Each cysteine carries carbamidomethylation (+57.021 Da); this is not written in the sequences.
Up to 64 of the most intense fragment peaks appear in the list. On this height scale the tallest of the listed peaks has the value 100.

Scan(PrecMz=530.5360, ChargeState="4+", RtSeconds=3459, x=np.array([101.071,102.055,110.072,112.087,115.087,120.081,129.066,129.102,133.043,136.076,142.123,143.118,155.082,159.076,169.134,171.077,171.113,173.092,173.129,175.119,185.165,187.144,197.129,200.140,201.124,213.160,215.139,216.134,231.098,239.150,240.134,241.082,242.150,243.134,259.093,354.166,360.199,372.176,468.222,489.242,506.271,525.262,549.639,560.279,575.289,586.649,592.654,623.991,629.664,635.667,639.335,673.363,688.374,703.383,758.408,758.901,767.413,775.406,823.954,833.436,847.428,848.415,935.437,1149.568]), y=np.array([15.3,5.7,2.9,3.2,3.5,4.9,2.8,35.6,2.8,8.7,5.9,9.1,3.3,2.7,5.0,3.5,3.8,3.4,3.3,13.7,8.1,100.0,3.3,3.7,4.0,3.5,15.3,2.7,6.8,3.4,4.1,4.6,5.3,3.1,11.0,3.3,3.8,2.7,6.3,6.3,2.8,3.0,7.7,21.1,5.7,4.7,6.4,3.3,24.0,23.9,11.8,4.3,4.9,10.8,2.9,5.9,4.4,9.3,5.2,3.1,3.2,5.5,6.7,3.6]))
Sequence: TIEELQKKTLCSKAENAR
Match probability: 0.99
Competing matches: none
Elemental formula: C88H155N27O31S
Mass error: +2.2 ppm
Share of listed intensity explained: 67%
Bond coverage: 15 of 17
Fragment annotation:
| m/z | ion |
|---|---|
| 101.07 | imm. Q |
| 102.06 | imm. E |
| 112.09 | imm. R-NH3 |
| 133.04 | imm. C(cam) |
| 175.12 | y1 |
| 187.14 | a2 |
| 197.13 | b2-H2O |
| 200.14 | internal-KA |
| 215.14 | b2 |
| 216.13 | internal-SK |
| 231.10 | internal-EE-CO |
| 241.08 | internal-EE-H2O |
| 242.15 | internal-LQ |
| 243.13 | internal-IE |
| 259.09 | internal-EE |
| 354.17 | internal-IEE-H2O |
| 360.20 | y3 |
| 372.18 | internal-IEE |
| 468.22 | y8²⁺ |
| 489.24 | y4 |
| 549.64 | y14³⁺ |
| 560.28 | y5 |
| 575.29 | y10²⁺ |
| 592.65 | y15³⁺ |
| 635.67 | y16³⁺ |
| 639.34 | y11²⁺ |
| 673.36 | y17³⁺ |
| 688.37 | y6 |
| 703.38 | y12²⁺ |
| 758.41 | y13-H2O²⁺ |
| 758.90 | y13-NH3²⁺ |
| 767.41 | y13²⁺ |
| 775.41 | y7 |
| 823.95 | y14²⁺ |
| 935.44 | y8 |
| 1149.57 | y10 |

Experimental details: The sample is from Homo sapiens. The sample: method: Q Exactive, nanoUPLC C18, data-dependent MS/MS; material: archaeological dental calculus; extract: FASP tryptic peptides. Digest: trypsin. Ions fragmented via HCD.